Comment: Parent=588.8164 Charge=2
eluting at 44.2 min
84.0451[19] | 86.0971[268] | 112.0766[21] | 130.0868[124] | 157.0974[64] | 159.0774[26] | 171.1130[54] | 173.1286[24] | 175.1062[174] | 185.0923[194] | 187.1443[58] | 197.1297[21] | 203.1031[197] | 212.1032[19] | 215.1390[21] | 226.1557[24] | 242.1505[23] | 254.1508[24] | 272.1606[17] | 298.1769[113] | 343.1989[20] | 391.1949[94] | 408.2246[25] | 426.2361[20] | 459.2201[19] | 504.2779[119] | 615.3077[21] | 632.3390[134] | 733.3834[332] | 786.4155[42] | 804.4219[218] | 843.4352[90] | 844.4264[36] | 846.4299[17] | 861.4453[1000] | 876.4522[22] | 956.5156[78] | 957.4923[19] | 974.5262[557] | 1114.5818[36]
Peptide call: TTLGATQLSER
Conf.: near certain
Theoretical neutral mass: 1175.6146 Da; Error: +3.1 ppm; Observed mass: 1175.618 Da
Explained peaks: y3 +SER = 391.1949; y4 +L = 504.2779; y5 +Q = 632.3390; y6 +T = 733.3834; y7 +A = 804.4219; y8 +G = 861.4453; y9 +L = 974.5262; b2 +TT = 203.1031; y5-NH3 = 615.3077; y7-H2O = 786.4155; y8-H2O = 843.4352; y8-NH3 = 844.4264; y9-H2O = 956.5156; y9-NH3 = 957.4923; b2-H2O = 185.0923; b3-H2O = 298.1769; b5-H2O = 426.2361; a2 = 175.1062; internal-LG = 171.1130; internal-TL-CO = 187.1443; internal-TL-H2O = 197.1297; internal-TL = 215.1390; internal-QL = 242.1505; internal-TLG-H2O = 254.1508; internal-TLG = 272.1606; internal-TQL = 343.1989; immonium E-H2O = 84.0451; immonium L/I = 86.0971

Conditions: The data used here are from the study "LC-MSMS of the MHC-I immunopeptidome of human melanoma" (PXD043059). In terms of species, the sample is from Homo sapiens. Sample details: extract: MHC class I immunoprecipitated peptides. Protease: none. The instrument in this experiment was orbitrap.